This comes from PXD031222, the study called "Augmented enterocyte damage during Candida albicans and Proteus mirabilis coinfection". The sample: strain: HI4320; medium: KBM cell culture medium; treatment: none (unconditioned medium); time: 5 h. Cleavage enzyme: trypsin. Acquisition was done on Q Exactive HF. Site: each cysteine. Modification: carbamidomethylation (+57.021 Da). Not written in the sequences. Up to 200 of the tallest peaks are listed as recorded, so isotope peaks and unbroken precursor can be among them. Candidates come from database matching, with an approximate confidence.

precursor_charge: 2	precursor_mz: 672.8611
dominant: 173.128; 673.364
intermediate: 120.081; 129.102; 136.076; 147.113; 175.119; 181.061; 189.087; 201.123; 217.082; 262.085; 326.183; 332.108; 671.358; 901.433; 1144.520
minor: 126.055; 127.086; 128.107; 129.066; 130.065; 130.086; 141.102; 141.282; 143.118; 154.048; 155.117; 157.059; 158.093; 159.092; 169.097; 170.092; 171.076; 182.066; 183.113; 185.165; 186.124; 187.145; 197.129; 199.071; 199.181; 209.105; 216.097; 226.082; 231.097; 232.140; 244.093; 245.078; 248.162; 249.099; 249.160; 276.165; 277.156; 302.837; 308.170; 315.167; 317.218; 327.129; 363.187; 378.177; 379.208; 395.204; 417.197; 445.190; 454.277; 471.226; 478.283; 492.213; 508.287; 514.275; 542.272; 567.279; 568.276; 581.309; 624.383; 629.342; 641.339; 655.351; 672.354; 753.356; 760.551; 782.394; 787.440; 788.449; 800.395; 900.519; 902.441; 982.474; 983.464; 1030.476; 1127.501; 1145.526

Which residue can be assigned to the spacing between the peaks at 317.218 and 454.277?
The observed gap, 137.059, agrees with the residue mass of histidine (H), 137.059.

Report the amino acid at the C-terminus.
K (lysine).

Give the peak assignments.
- y1, 147.113
- y3, 317.218
- y4, 454.277
- y6, 624.383
- y7, 787.440
- y8, 900.519
- y11 2+, 629.342
- b2, 217.082
- b3, 332.108
- b4, 445.190
- y1-H2O, 129.102
- y1-NH3, 130.086
- b2-H2O, 199.071
- a2, 189.087
- a4, 417.197
- int(GIH), 308.170
- int(GIHA), 379.208
- imm. Y, 136.076
- y7 13C, 788.449

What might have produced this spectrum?
SEDIIYGIHAVK
Reliability: confident
Next best: none close